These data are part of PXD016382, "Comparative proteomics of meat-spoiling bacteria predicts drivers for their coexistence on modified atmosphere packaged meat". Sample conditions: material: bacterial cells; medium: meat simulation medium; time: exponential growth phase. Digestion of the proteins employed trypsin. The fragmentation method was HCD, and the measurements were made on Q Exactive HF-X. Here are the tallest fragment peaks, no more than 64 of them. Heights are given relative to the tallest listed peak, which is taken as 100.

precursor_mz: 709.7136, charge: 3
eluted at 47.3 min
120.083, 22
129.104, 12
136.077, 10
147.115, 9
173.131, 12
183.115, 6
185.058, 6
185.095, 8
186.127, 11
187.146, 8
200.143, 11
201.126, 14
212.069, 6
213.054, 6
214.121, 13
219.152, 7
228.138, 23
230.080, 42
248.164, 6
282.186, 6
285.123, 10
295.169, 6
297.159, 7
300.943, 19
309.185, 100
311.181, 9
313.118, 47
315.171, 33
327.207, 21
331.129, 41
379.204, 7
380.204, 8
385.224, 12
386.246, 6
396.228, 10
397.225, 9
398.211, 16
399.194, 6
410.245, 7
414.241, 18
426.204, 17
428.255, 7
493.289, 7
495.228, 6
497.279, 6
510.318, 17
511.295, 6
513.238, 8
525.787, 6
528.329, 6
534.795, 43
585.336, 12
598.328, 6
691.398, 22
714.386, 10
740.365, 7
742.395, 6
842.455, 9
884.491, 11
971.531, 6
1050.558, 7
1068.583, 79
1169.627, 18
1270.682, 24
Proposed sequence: DNTISINVTTPSGIETVHTK
Probability: 0.99
Share of listed intensity explained: 64%; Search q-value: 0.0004
Assigned peaks:
120.083, 22 "n/a"
129.104, 12 "y1-H2O"
136.077, 10 "n/a"
147.115, 9 "y1"
173.131, 12 "IS-CO internal"
183.115, 6 "IS-H2O internal"
185.058, 6 "n/a"
185.095, 8 "PS internal"
186.127, 11 "NV-CO internal"
187.146, 8 "n/a"
200.143, 11 "IN-CO internal"
201.126, 14 "IS internal"
212.069, 6 "b2-H2O"
213.054, 6 "b2-NH3"
214.121, 13 "NV internal"
219.152, 7 "n/a"
228.138, 23 "IN internal"
230.080, 42 "b2"
248.164, 6 "y2"
282.186, 6 "n/a"
285.123, 10 "n/a"
295.169, 6 "n/a"
297.159, 7 "SIN-H2O internal"
300.943, 19 "n/a"
309.185, 100 "n/a"
311.181, 9 "n/a"
313.118, 47 "b3-H2O"
315.171, 33 "SIN internal"
327.207, 21 "INV internal"
331.129, 41 "b3"
379.204, 7 "n/a"
380.204, 8 "n/a"
385.224, 12 "y3"
386.246, 6 "n/a"
396.228, 10 "n/a"
397.225, 9 "n/a"
398.211, 16 "n/a"
399.194, 6 "n/a"
410.245, 7 "n/a"
414.241, 18 "y7²⁺"
426.204, 17 "b4-H2O"
428.255, 7 "ISIN internal"
493.289, 7 "n/a"
495.228, 6 "n/a"
497.279, 6 "n/a"
510.318, 17 "n/a"
511.295, 6 "n/a"
513.238, 8 "b5-H2O"
525.787, 6 "y10-H2O²⁺"
528.329, 6 "n/a"
534.795, 43 "y10²⁺"
585.336, 12 "y5"
598.328, 6 "n/a"
691.398, 22 "n/a"
714.386, 10 "y6"
740.365, 7 "b7-H2O"
742.395, 6 "y14²⁺"
842.455, 9 "y16²⁺"
884.491, 11 "y8"
971.531, 6 "y9"
1050.558, 7 "n/a"
1068.583, 79 "y10"
1169.627, 18 "y11"
1270.682, 24 "y12"